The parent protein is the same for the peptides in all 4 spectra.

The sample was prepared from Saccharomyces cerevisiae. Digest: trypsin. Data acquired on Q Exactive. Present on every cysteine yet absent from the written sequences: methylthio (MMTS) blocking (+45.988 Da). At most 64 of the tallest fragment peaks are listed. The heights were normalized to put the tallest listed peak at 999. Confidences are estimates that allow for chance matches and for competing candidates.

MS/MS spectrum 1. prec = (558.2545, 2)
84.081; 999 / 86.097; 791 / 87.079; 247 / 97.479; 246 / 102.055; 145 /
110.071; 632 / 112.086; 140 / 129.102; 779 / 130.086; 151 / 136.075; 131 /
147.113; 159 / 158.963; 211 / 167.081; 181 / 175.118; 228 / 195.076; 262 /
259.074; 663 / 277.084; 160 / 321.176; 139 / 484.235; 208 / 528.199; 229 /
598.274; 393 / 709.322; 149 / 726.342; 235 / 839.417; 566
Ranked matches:
* EM[+15.9949]IQNYSSK [secure]
Ions assigned:
84.081; 999 = K-NH3 immonium / 86.097; 791 = L/I immonium / 87.079; 247 = ? / 97.479; 246 = ? / 102.055; 145 = a1 /
110.071; 632 = ? / 112.086; 140 = ? / 129.102; 779 = y1-H2O / 130.086; 151 = y1-NH3 / 136.075; 131 = Y immonium /
147.113; 159 = y1 / 158.963; 211 = ? / 167.081; 181 = ? / 175.118; 228 = ? / 195.076; 262 = ? /
259.074; 663 = b2-H2O / 277.084; 160 = b2 / 321.176; 139 = y3 / 484.235; 208 = y4 / 528.199; 229 = ? /
598.274; 393 = y5 / 709.322; 149 = y6-NH3 / 726.342; 235 = y6 / 839.417; 566 = y7

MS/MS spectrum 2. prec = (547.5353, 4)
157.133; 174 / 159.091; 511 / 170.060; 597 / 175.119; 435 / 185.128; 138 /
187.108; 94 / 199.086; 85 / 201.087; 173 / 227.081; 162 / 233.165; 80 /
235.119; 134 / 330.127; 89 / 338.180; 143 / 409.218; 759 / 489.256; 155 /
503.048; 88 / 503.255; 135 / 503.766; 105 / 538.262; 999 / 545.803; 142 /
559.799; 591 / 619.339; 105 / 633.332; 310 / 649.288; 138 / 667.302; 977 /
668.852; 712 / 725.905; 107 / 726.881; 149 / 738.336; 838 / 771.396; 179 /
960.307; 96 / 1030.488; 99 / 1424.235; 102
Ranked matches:
* RKDELEPHLFAIAEEAYR [secure]
Ions assigned:
157.133; 174 = int(AI-CO) / 159.091; 511 = ? / 170.060; 597 = ? / 175.119; 435 = y1 / 185.128; 138 = int(AI) /
187.108; 94 = ? / 199.086; 85 = ? / 201.087; 173 = int(AE) / 227.081; 162 = ? / 233.165; 80 = ? /
235.119; 134 = int(PH) / 330.127; 89 = int(AEE) / 338.180; 143 = y2 / 409.218; 759 = y3 / 489.256; 155 = ? /
503.048; 88 = ? / 503.255; 135 = b8++ / 503.766; 105 = ? / 538.262; 999 = y4 / 545.803; 142 = ? /
559.799; 591 = b9++ / 619.339; 105 = ? / 633.332; 310 = b10++ / 649.288; 138 = y5-H2O / 667.302; 977 = y5 /
668.852; 712 = b11++ / 725.905; 107 = ? / 726.881; 149 = ? / 738.336; 838 = y6 / 771.396; 179 = b6 /
960.307; 96 = ? / 1030.488; 99 = ? / 1424.235; 102 = ?

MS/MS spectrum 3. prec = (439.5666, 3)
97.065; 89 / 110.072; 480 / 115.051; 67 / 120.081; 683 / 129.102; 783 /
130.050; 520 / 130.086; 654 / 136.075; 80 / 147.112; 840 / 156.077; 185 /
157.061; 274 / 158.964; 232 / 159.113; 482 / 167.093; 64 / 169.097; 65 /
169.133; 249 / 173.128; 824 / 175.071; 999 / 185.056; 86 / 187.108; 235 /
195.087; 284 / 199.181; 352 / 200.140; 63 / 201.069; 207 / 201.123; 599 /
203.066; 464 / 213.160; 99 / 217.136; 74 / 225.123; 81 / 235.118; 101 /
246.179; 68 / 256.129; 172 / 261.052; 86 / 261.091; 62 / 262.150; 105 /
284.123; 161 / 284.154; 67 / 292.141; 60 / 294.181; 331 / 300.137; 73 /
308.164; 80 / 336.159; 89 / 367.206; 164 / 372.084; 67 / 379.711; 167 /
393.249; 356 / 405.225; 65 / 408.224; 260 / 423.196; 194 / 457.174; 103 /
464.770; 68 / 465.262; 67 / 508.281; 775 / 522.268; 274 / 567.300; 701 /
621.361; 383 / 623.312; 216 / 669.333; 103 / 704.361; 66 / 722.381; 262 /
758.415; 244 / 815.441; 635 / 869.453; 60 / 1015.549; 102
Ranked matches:
* DSVSLGHLDVFK [secure]
Ions assigned:
97.065; 89 = ? / 110.072; 480 = H immonium / 115.051; 67 = ? / 120.081; 683 = F immonium / 129.102; 783 = y1-H2O /
130.050; 520 = ? / 130.086; 654 = y1-NH3 / 136.075; 80 = ? / 147.112; 840 = y1 / 156.077; 185 = ? /
157.061; 274 = ? / 158.964; 232 = ? / 159.113; 482 = int(SV-CO) / 167.093; 64 = int(GH-CO) / 169.097; 65 = int(SV-H2O) /
169.133; 249 = ? / 173.128; 824 = int(SL-CO) / 175.071; 999 = a2 / 185.056; 86 = b2-H2O / 187.108; 235 = int(SV) /
195.087; 284 = int(GH) / 199.181; 352 = ? / 200.140; 63 = ? / 201.069; 207 = ? / 201.123; 599 = int(SL) /
203.066; 464 = b2 / 213.160; 99 = ? / 217.136; 74 = ? / 225.123; 81 = ? / 235.118; 101 = ? /
246.179; 68 = ? / 256.129; 172 = ? / 261.052; 86 = ? / 261.091; 62 = ? / 262.150; 105 = ? /
284.123; 161 = b3-H2O / 284.154; 67 = ? / 292.141; 60 = ? / 294.181; 331 = y2 / 300.137; 73 = ? /
308.164; 80 = ? / 336.159; 89 = ? / 367.206; 164 = ? / 372.084; 67 = ? / 379.711; 167 = y6++ /
393.249; 356 = y3 / 405.225; 65 = ? / 408.224; 260 = y7++ / 423.196; 194 = int(GHLD) / 457.174; 103 = ? /
464.770; 68 = y8++ / 465.262; 67 = ? / 508.281; 775 = y4 / 522.268; 274 = ? / 567.300; 701 = ? /
621.361; 383 = y5 / 623.312; 216 = ? / 669.333; 103 = ? / 704.361; 66 = ? / 722.381; 262 = ? /
758.415; 244 = y6 / 815.441; 635 = y7 / 869.453; 60 = ? / 1015.549; 102 = y9

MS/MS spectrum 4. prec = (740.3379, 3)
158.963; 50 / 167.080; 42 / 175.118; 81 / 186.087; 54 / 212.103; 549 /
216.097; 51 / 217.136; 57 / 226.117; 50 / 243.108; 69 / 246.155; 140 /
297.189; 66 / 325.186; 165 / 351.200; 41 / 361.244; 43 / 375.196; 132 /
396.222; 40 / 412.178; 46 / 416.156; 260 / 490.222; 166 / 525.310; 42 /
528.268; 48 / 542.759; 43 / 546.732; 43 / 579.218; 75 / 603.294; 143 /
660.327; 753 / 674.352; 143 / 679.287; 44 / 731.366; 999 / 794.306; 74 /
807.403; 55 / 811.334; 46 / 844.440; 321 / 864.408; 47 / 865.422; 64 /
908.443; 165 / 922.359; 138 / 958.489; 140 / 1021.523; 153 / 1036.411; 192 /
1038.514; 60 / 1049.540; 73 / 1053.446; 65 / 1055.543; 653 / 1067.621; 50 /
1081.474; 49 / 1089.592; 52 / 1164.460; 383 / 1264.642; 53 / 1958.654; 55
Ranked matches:
* DYHYTNQGGQPNIAGIDEAR [probable]
Ions assigned:
158.963; 50 = ? / 167.080; 42 = ? / 175.118; 81 = y1 / 186.087; 54 = int(QG) / 212.103; 549 = int(PN) /
216.097; 51 = int(TN) / 217.136; 57 = ? / 226.117; 50 = int(QP) / 243.108; 69 = int(NQ) / 246.155; 140 = y2 /
297.189; 66 = ? / 325.186; 165 = int(PNI) / 351.200; 41 = ? / 361.244; 43 = ? / 375.196; 132 = y3 /
396.222; 40 = int(PNIA) / 412.178; 46 = ? / 416.156; 260 = b3 / 490.222; 166 = y4 / 525.310; 42 = ? /
528.268; 48 = y10++ / 542.759; 43 = ? / 546.732; 43 = ? / 579.218; 75 = b4 / 603.294; 143 = ? /
660.327; 753 = y6 / 674.352; 143 = ? / 679.287; 44 = b12-H2O++ / 731.366; 999 = y7 / 794.306; 74 = b6 /
807.403; 55 = ? / 811.334; 46 = ? / 844.440; 321 = y8 / 864.408; 47 = ? / 865.422; 64 = ? /
908.443; 165 = ? / 922.359; 138 = b7 / 958.489; 140 = y9 / 1021.523; 153 = ? / 1036.411; 192 = b9 /
1038.514; 60 = y10-NH3 / 1049.540; 73 = ? / 1053.446; 65 = ? / 1055.543; 653 = y10 / 1067.621; 50 = ? /
1081.474; 49 = ? / 1089.592; 52 = ? / 1164.460; 383 = b10 / 1264.642; 53 = ? / 1958.654; 55 = ?

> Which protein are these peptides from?
Myosin-4 (MYO4, P32492).

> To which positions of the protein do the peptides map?
EMIQNYSSK (124-132), RKDELEPHLFAIAEEAYR (133-150), DYHYTNQGGQPNIAGIDEAR (292-311), DSVSLGHLDVFK (584-595).

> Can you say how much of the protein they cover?
Of the 1471 residues in the protein, the peptides cover 59, or 4%.